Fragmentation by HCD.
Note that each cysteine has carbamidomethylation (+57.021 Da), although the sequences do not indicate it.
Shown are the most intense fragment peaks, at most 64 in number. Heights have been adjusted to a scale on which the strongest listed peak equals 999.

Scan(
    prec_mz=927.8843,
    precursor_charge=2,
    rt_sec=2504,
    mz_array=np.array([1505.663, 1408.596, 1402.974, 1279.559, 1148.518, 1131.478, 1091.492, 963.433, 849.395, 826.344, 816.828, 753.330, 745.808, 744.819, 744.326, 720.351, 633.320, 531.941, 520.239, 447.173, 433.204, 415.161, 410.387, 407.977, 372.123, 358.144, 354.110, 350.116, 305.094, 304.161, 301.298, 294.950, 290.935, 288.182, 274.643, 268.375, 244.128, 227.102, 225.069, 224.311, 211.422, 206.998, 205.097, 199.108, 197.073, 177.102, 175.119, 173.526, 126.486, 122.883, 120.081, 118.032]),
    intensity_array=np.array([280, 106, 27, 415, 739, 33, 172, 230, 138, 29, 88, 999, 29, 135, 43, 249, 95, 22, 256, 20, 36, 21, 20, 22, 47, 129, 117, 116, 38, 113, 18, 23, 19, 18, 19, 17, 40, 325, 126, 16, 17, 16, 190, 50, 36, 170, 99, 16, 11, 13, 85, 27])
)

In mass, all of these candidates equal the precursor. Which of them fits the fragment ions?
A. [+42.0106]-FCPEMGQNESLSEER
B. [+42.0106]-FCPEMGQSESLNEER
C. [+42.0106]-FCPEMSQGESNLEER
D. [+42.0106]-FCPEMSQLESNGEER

A; [+42.0106]-FCPEMGQNESLSEER.

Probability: 99%
Matched peaks:
- 120.08: Imm-F
- 175.12: y1
- 199.11: int(PE-CO)
- 227.10: int(PE)
- 304.16: y2
- 350.12: b2
- 358.14: int(PEM)
- 415.16: int(PEMG)
- 433.20: y3
- 447.17: b3
- 520.24: y4
- 633.32: y5
- 720.35: y6
- 744.33: y13-H2O²⁺
- 744.82: y13-NH3²⁺
- 753.33: y13²⁺
- 849.40: y7
- 963.43: y8
- 1091.49: y9
- 1148.52: y10
- 1279.56: y11
- 1408.60: y12
- 1505.66: y13